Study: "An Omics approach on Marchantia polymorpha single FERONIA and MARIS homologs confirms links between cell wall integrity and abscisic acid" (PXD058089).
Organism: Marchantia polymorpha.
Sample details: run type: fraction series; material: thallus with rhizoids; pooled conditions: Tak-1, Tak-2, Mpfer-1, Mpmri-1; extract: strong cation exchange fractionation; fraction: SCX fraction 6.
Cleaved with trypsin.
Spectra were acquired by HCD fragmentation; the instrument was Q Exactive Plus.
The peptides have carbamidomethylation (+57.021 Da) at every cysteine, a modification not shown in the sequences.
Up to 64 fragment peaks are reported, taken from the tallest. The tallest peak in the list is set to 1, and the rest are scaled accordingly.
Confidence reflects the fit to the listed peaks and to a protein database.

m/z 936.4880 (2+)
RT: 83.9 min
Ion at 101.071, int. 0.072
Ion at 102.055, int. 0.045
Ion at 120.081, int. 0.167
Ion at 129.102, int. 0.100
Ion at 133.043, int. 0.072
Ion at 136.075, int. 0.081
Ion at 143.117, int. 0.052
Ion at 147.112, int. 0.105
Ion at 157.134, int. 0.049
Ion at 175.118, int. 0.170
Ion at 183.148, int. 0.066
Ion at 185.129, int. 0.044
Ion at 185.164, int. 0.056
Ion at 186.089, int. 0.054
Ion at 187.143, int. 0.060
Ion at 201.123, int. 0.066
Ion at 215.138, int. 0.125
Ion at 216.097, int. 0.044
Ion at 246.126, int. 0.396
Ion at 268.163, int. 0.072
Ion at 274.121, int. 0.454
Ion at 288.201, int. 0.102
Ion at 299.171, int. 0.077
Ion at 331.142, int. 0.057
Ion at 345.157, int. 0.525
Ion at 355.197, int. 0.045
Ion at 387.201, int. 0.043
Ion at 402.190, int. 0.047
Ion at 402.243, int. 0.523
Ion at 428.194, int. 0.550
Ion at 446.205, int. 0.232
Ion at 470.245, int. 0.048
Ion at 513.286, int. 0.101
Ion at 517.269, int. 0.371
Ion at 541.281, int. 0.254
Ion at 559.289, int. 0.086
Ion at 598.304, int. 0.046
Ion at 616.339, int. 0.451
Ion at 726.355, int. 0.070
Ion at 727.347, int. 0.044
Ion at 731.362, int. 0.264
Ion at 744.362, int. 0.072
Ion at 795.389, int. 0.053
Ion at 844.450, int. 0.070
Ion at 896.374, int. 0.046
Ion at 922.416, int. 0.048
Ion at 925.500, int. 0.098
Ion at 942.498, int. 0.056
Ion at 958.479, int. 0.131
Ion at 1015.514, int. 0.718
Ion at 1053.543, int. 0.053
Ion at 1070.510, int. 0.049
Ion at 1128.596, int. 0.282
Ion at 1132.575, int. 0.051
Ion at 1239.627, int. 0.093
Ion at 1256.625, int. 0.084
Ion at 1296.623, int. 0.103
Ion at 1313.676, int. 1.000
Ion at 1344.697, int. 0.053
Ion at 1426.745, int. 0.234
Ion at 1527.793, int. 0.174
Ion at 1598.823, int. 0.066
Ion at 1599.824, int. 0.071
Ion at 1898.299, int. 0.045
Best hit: CLATIGQIGNIDVN[Deamidated]NLR
Match confidence: very strong
Elemental formula: C78H134N24O27S; Calculated monoisotopic mass: 1870.9571 Da; Precursor mass error: +2.3 ppm; Bonds covered: 14 of 16; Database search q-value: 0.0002; From protein: Large ribosomal subunit protein uL2c (rpl2, A0A2Z6DT90); Position in protein: 188-204; Organism: Marchantia polymorpha; Measured neutral mass: 1870.961 Da; Order not fixed by the main ion series: C1-L2, G6-Q7
Annotated peaks:
175.118: y1
288.201: y2
402.243: y3
517.269: y4
616.339: y5
731.362: y6
844.450: y7
958.479: y8
1015.514: y9
1128.596: y10
1313.676: y12
1426.745: y13
1527.793: y14
1598.823: y15
274.121: b2
345.157: b3
446.205: b4
559.289: b5
744.362: b7
1256.625: b12
1239.627: y11-NH3
428.194: b4-H2O
541.281: b5-H2O
598.304: b6-H2O
726.355: b7-H2O
727.347: b7-NH3
133.043: a1
246.126: a2
157.134: internal LA-CO
185.129: internal LA
187.143: internal TI-CO
215.138: internal TI
299.171: internal IGQ
101.071: imm. Q
1599.824: y15 iso1